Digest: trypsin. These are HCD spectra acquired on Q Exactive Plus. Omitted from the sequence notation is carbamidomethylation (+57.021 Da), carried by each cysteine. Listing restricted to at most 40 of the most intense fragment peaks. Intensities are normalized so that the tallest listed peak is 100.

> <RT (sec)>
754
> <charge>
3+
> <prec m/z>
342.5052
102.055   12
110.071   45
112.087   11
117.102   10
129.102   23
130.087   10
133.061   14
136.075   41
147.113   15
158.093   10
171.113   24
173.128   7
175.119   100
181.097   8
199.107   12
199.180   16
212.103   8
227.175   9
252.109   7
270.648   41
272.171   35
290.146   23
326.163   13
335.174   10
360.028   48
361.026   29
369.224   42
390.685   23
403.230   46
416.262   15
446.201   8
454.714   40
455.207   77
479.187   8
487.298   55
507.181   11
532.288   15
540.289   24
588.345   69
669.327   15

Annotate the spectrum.
102.055 = imm E, 110.071 = imm H, 112.087 = imm R-NH3, 158.093 = y1-NH3, 175.119 = y1, 270.648 = y4 2+, 290.146 = y2, 326.163 = y5-H2O 2+, 390.685 = y6-H2O 2+, 403.230 = y3, 454.714 = y7-H2O 2+, 455.207 = y7-NH3 2+, 540.289 = y4, 669.327 = y5

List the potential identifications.
VQEEHLDR
Estimated confidence: confident, 99%

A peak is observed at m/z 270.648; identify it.
m/z 270.648 corresponds to y4 2+, i.e. the last 4 residues (HLDR), charge 2+.

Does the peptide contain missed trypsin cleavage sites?
None present.

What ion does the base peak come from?
m/z 175.119 corresponds to y1, i.e. the last residue (R), charge 1+.